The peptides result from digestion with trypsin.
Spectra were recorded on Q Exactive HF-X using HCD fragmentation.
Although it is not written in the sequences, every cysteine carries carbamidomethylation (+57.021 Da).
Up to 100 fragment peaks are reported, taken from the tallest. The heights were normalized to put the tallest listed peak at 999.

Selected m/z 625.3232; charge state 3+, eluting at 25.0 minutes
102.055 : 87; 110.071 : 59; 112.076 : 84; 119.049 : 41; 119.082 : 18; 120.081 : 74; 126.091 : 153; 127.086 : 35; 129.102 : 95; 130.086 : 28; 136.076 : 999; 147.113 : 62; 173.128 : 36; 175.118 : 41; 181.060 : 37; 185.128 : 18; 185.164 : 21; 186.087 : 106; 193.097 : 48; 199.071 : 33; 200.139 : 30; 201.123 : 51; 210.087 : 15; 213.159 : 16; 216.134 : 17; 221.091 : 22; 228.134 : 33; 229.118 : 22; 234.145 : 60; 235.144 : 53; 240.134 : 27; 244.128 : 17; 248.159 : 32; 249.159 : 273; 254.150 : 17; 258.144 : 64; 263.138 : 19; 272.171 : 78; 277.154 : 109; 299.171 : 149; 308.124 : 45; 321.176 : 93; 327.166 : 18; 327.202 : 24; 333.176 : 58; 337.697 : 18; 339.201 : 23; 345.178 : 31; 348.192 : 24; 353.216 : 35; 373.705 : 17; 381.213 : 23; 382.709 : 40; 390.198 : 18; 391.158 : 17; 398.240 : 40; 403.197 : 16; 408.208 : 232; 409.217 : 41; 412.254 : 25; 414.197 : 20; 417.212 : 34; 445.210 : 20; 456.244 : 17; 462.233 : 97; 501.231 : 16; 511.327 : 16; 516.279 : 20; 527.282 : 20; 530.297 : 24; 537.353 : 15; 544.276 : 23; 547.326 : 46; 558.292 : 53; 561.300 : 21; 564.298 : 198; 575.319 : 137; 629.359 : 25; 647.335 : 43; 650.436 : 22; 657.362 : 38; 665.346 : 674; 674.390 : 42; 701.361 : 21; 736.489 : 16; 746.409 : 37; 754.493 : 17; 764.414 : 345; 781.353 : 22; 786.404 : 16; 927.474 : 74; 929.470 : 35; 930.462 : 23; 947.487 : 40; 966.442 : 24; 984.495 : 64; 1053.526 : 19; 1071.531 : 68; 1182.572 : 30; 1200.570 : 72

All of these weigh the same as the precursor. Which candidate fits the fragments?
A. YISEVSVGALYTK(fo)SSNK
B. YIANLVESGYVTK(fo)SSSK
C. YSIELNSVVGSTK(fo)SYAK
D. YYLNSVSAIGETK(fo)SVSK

B; YIANLVESGYVTK(fo)SSSK. Matched ions (b and y): 3 for A, 19 for B, 2 for C and 3 for D.

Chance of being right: 0.90
Peak identities: 147.113 is y1; 234.145 is y2; 321.176 is y3; 408.208 is y4; 564.298 is y5; 665.346 is y6; 333.176 is y6++; 764.414 is y7; 382.709 is y7++; 927.474 is y8; 984.495 is y9; 1071.531 is y10; 1200.570 is y11; 277.154 is b2; 348.192 is b3; 462.233 is b4; 575.319 is b5; 674.390 is b6; 947.487 is b9; 129.102 is y1-H2O; 130.086 is y1-NH3; 216.134 is y2-H2O; 390.198 is y4-H2O; 647.335 is y6-H2O; 746.409 is y7-H2O; 373.705 is y7-H2O++; 1053.526 is y10-H2O; 1182.572 is y11-H2O; 445.210 is b4-NH3; 558.292 is b5-NH3; 657.362 is b6-NH3; 786.404 is b7-NH3; 929.470 is b9-H2O; 930.462 is b9-NH3; 249.159 is a2; 547.326 is a5; 173.128 is int VT-CO; 185.128 is int IA; 185.164 is int LV-CO; 186.087 is int AN; 193.097 is int GY-CO; 200.139 is int NL-CO; 201.123 is int VT; 213.159 is int LV; 221.091 is int GY; 228.134 is int NL; 229.118 is int VE; 235.144 is int YV-CO; 240.134 is int TK(fo)-H2O; 244.128 is int K(fo)S; 258.144 is int TK(fo); 263.138 is int YV; 299.171 is int IAN; 308.124 is int SGY; 327.166 is int TK(fo)S-H2O; 327.202 is int NLV; 345.178 is int TK(fo)S; 398.240 is int ANLV; 412.254 is int IANL; 456.244 is int NLVE; 102.055 is Imm-E; 136.076 is Imm-Y